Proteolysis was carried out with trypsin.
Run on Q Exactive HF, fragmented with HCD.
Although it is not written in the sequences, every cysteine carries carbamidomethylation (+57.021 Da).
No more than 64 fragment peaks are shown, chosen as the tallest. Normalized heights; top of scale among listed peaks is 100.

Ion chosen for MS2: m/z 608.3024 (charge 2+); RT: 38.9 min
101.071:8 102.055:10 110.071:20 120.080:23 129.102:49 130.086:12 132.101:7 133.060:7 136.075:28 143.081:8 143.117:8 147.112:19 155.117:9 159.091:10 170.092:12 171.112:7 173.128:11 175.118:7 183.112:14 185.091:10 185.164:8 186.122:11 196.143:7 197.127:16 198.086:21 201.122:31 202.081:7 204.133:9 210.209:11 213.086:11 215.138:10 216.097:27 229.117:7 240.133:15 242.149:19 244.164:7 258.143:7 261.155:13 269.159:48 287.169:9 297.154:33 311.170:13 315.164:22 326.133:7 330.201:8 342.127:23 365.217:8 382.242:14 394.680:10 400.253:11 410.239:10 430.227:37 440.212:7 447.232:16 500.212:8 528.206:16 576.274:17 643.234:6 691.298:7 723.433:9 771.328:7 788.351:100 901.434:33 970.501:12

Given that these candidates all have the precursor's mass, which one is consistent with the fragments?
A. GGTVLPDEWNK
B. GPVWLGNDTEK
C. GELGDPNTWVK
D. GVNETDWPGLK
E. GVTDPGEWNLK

A, which is GGTVLPDEWNK.

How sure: very strong, 99%
Peak assignments: 102.06 E immonium, 129.10 y1-H2O, 130.09 y1-NH3, 147.11 y1, 159.09 W immonium, 198.09 b3-H2O, 216.10 b3, 240.13 internal GTV-H2O, 258.14 internal GTV, 261.16 y2, 287.17 a4, 297.15 b4-H2O, 315.16 b4, 342.13 internal PDE, 394.68 y6^2, 410.24 b5-H2O, 447.23 y3, 528.21 internal PDEW, 576.27 y4, 691.30 y5, 771.33 y6-NH3, 788.35 y6, 901.43 y7